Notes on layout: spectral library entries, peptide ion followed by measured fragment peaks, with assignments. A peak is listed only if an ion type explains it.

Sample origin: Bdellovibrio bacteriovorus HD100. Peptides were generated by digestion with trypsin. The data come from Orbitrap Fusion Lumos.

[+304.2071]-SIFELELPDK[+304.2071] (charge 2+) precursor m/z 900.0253
392.247	34	b1
451.319	54	y1
663.398	98	y3
776.481	28	y4
781.439	54	b4
1023.567	100	b6
1136.657	45	b7
Conf.: confident

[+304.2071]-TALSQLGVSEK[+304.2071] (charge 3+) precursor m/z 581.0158
305.213	35	intact tag
406.261	24	b1
451.319	100	y1
477.298	61	b2
590.381	47	b3
659.404	24	b4-H2O
667.394	64	y3
677.415	25	b4
766.463	10	y4
777.476	9	a5
787.461	20	b5-H2O
805.471	72	b5
823.484	26	y5
975.576	15	b7
Conf.: confident

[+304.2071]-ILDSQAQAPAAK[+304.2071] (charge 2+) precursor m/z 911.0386
305.214	12	intact tag
390.303	15	a1
418.298	38	b1
451.320	30	y1
522.357	19	y2
531.382	14	b2
593.394	6	y3
646.409	41	b3
690.446	100	y4
733.442	10	b4
761.482	33	y5
833.506	6	a5
843.488	4	b5-H2O
861.499	24	b5
872.515	5	y6-NH3
889.546	12	y6
902.040	6	parent-H2O++
902.523	9	parent-NH3++
904.541	3	a6
932.536	25	b6
960.579	13	y7
1032.599	8	a7
1060.596	44	b7
1071.607	2	y8-NH3
1088.639	4	y8
1103.636	3	a8
1131.631	49	b8
1175.673	14	y9
1290.695	5	y10
1299.716	6	b10
1370.751	6	b11
1403.778	8	y11
Conf.: confident